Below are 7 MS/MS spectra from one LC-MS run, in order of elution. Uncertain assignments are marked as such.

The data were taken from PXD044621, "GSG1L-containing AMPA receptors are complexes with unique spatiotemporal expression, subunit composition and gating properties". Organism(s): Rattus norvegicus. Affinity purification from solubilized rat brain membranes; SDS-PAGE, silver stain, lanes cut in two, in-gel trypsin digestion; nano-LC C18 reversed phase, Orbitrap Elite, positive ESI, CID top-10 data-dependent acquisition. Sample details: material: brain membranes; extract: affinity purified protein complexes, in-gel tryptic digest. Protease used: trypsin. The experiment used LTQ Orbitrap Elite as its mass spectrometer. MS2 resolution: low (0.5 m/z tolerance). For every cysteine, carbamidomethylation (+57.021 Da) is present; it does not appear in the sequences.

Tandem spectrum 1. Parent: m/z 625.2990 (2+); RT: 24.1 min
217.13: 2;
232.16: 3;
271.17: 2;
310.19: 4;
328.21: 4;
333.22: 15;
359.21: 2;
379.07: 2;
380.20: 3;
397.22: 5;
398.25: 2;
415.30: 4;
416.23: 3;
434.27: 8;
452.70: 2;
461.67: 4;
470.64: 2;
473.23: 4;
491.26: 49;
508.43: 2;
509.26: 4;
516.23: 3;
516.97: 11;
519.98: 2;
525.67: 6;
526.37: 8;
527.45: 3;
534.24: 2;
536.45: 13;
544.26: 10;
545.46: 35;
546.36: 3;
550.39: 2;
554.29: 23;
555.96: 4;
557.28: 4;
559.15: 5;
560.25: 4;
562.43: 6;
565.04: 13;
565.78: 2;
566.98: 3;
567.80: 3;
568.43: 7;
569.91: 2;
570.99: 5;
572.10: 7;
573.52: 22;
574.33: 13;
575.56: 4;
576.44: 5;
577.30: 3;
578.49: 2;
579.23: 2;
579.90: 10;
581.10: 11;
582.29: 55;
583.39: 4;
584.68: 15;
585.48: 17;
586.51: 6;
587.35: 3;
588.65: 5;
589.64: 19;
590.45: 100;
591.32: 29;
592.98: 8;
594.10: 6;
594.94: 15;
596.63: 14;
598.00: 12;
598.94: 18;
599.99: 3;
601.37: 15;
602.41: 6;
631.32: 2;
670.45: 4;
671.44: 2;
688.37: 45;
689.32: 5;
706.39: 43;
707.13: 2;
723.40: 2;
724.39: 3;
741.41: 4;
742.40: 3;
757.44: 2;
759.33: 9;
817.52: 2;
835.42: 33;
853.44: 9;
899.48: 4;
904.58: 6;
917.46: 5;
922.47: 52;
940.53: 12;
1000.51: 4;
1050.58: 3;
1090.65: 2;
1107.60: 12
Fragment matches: nothing assigned
Candidate sequences: unassigned

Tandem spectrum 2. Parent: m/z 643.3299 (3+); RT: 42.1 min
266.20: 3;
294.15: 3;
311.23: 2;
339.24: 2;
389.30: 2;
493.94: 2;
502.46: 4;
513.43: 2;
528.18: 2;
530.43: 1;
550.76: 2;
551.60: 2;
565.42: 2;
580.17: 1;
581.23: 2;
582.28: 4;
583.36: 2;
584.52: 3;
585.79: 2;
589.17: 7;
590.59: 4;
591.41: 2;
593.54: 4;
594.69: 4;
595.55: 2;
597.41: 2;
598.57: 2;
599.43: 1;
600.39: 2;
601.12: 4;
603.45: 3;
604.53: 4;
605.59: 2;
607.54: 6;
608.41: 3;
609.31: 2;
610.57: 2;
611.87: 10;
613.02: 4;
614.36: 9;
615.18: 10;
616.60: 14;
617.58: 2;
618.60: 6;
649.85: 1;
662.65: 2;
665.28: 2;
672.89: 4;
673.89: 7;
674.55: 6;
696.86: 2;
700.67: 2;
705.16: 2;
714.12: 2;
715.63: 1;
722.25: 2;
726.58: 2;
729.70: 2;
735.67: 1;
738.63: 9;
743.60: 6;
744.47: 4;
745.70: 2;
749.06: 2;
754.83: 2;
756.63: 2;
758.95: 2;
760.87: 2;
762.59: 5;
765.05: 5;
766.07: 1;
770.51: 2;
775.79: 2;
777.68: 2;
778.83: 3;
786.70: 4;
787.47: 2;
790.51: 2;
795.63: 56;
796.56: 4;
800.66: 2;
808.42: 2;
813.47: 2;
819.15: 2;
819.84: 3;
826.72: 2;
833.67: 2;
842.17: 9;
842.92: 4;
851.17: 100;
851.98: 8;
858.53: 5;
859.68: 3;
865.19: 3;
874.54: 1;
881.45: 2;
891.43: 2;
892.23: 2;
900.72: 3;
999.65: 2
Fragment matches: y3 at 389.30; y4 at 502.46; y5 at 615.18; y6 at 743.60; y7 at 858.53; y10^2 at 616.60; y12^2 at 738.63; y13^2 at 795.63; y14^2 at 851.17; b5 at 582.28; y14-H2O^2 at 842.17; y6+i at 744.47; y7+i at 859.68
Candidate sequences:
1. KVE(-h2o)NEDMNKDQILLEK (confidence 0.55)
2. KVENE(-h2o)DMNKDQILLEK (confidence 0.15)
3. KVENED(-h2o)MNKDQILLEK (confidence 0.15)

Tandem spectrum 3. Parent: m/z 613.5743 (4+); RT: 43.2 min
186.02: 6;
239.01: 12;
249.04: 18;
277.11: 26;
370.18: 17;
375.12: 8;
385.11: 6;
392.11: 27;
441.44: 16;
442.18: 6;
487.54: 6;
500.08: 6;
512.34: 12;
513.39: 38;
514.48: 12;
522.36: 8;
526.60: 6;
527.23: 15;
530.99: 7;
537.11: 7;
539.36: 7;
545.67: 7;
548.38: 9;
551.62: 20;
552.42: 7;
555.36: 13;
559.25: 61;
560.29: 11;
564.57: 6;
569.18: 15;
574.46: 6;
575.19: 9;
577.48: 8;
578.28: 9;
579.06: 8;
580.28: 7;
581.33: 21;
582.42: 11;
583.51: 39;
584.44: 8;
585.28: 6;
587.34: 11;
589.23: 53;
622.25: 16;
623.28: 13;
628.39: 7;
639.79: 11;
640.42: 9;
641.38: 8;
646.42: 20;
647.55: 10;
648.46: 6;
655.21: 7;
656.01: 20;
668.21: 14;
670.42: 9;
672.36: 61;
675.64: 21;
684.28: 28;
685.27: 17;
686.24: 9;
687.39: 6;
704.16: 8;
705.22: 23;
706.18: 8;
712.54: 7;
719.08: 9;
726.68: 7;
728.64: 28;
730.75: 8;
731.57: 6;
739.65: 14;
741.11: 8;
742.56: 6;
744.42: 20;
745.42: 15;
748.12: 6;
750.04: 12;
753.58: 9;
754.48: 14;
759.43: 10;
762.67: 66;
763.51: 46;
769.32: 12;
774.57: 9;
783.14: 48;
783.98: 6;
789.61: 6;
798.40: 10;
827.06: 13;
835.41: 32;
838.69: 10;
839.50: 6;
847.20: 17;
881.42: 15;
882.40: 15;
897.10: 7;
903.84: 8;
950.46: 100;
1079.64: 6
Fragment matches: y4 at 513.39; y10^2 at 583.51; y11^2 at 639.79; y12^2 at 675.64; y13^2 at 739.65; y14^2 at 783.14; y15^2 at 847.20; b5 at 575.19; b6 at 646.42; b7 at 759.43; b11^2 at 587.34; b14^2 at 748.12; b15^2 at 798.40; y6 or b21^3 at 769.32; y4+i at 514.48; b6+i at 647.55
Candidate sequences:
1. (fo)-KAAM(ox)EALQSQALHATSQQPLRK (confidence 0.60)
2. K(fo)AAM(ox)EALQSQALHATSQQPLRK (confidence 0.15)

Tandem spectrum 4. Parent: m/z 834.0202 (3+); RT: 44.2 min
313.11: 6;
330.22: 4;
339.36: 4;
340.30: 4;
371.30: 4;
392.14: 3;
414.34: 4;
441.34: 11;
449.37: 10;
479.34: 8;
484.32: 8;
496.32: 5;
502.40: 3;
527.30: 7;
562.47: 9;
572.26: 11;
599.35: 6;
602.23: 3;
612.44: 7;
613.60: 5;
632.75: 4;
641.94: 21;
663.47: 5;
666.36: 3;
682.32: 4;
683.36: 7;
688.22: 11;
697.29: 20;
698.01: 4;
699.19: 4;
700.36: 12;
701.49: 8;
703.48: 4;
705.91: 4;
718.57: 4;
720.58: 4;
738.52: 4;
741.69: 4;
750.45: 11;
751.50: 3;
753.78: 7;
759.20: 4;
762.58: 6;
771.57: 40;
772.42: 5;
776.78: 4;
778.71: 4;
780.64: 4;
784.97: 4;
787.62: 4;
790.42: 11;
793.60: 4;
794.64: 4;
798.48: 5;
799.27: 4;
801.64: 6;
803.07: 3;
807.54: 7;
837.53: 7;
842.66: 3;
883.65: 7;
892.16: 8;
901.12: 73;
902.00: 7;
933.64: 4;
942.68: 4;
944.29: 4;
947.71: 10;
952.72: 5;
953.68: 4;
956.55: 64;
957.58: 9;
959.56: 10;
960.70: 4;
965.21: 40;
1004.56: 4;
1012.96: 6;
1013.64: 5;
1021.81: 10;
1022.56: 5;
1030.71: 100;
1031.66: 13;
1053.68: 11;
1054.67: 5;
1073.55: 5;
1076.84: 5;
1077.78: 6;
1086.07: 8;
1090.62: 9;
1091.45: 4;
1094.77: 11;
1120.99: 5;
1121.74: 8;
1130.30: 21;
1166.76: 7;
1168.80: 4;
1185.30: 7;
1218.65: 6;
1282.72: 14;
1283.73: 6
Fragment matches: nothing assigned
Candidate sequences: no confident match

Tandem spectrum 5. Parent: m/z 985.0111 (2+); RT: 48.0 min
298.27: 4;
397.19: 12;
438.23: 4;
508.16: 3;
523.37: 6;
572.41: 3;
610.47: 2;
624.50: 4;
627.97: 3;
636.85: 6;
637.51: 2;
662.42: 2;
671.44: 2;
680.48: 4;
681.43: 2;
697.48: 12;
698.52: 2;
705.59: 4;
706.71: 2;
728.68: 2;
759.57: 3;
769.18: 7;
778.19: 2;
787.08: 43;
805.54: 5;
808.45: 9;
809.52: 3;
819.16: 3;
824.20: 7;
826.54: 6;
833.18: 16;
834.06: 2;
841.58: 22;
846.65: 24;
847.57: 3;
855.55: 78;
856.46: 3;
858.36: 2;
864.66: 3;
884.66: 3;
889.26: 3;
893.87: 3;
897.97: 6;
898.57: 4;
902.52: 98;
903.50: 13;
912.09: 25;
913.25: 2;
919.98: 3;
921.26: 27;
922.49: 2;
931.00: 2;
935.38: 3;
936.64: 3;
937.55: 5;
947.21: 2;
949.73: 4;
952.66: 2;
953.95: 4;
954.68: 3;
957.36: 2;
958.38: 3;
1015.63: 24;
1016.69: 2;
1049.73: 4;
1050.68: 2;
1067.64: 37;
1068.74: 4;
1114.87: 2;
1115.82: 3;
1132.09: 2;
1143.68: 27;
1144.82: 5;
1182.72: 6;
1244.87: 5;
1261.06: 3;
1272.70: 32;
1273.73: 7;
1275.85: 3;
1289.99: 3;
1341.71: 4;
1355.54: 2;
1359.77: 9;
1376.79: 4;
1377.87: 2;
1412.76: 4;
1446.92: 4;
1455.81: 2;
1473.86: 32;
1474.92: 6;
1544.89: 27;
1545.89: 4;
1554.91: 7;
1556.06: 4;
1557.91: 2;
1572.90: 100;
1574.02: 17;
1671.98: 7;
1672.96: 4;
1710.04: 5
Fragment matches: y3 at 397.19; y5 at 610.47; y6 at 697.48; y7 at 826.54; y8 at 954.68; y9 at 1067.64; y10 at 1182.72; y12 at 1446.92; y14 at 1671.98; b2 at 298.27; b4 at 523.37; b5 at 624.50; b7 at 902.52; b8 at 1015.63; b9 at 1143.68; b10 at 1272.70; b11 at 1359.77; b12 at 1473.86; b13 at 1572.90; b13^2 at 787.08; b14 at 1710.04; b14^2 at 855.55; b15^2 at 912.09; y7-H2O at 808.45; y8-H2O at 936.64; y8-NH3 at 937.55; y9-H2O at 1049.73; y13-NH3 at 1557.91; b7-H2O at 884.66; b11-H2O at 1341.71; b12-H2O at 1455.81; b13-H2O at 1554.91; b14-H2O^2 at 846.65; a6 at 759.57; a13 at 1544.89; y6+i at 698.52; b7+i at 903.50; b8+i at 1016.69; y9+i at 1068.74; b9+i at 1144.82; b10+i at 1273.73; b12+i at 1474.92; b13-H2O+i at 1556.06; b13+i at 1574.02; y14+i at 1672.96
Candidate sequences:
1. (fo)-LRPQTYDLQESNVHLK (confidence 0.90)
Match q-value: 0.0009
Species: Rattus norvegicus
Order not fixed by the main ion series: L1-R2, P3-Q4

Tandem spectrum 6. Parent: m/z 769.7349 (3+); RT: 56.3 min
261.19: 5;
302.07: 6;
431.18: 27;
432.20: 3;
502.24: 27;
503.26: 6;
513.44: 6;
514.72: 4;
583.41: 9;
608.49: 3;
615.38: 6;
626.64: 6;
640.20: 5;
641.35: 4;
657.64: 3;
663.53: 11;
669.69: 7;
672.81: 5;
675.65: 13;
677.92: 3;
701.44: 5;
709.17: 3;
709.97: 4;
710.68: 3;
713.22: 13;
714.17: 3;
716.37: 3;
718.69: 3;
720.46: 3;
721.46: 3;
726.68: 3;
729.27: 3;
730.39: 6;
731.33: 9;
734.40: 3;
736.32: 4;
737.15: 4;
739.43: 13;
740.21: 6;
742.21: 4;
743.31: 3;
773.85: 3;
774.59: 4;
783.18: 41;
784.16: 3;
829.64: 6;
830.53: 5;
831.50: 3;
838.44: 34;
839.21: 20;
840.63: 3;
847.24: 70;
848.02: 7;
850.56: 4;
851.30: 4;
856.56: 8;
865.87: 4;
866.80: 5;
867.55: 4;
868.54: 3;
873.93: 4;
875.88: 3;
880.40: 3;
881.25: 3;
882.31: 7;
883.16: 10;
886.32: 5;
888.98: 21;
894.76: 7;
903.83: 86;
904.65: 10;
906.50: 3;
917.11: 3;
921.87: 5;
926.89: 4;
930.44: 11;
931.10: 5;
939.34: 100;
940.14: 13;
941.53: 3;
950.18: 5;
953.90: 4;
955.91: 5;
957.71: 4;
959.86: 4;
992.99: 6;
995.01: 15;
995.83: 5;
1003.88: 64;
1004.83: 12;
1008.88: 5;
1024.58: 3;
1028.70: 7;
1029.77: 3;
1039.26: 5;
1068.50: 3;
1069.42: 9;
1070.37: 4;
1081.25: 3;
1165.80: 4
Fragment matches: y4 at 513.44; y7 at 856.56; y8 at 957.71; y9 at 1028.70; y10 at 1165.80; y10^2 at 583.41; y12^2 at 675.65; y13^2 at 739.43; y14^2 at 783.18; y15^2 at 847.24; y16^2 at 903.83; y17^2 at 939.34; y18^2 at 1003.88; y19^2 at 1069.42; y19^3 at 713.22; b3 at 302.07; b4 at 431.18; b5 at 502.24; b6 at 615.38; b17-H2O^2 at 888.98; b4+i at 432.20; b5+i at 503.26; y9+i at 1029.77
Candidate sequences:
1. (fo)-AAMEALQSQALHATSQQPLRK (confidence 0.90)
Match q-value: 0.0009
Species: Rattus norvegicus
Order not fixed by the main ion series: A1-A2, A10-L11, S15-Q17, P18-K21

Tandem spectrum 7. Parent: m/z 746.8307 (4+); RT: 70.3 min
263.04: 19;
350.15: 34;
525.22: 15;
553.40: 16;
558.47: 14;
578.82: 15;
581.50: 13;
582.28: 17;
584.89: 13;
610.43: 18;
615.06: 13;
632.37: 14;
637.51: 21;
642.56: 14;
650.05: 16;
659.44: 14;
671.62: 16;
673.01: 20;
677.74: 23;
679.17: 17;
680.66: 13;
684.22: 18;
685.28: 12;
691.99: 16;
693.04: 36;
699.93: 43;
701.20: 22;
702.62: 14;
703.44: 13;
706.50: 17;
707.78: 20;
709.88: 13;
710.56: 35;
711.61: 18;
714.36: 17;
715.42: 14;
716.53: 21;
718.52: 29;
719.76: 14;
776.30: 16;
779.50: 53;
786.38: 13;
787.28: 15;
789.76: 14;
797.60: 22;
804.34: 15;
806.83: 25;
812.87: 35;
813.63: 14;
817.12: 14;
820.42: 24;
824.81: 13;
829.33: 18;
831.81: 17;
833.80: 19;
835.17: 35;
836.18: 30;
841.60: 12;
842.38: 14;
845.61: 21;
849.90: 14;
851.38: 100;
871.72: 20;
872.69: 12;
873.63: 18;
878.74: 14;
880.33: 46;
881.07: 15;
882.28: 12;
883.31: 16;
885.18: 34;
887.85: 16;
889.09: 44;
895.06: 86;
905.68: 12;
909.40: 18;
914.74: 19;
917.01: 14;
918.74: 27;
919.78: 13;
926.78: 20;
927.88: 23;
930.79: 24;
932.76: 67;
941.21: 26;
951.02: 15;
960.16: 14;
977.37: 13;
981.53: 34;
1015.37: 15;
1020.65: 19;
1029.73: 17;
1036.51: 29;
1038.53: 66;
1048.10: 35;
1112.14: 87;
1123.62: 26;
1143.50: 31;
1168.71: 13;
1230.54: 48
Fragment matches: y6 at 829.33; y13^2 at 806.83; y14^2 at 880.33; y16^2 at 981.53; y17^2 at 1038.53; y17^3 at 693.04; y18^2 at 1112.14; y19^2 at 1168.71; y19^3 at 779.50; y22^3 at 895.06; y23^3 at 932.76; b8 at 909.40; b22^3 or y21^3 at 851.38; y15^2 or b16^2 at 930.79
Candidate sequences:
1. STLMN(deam)TLFNTTFETEEASHHEECVR (confidence 0.75)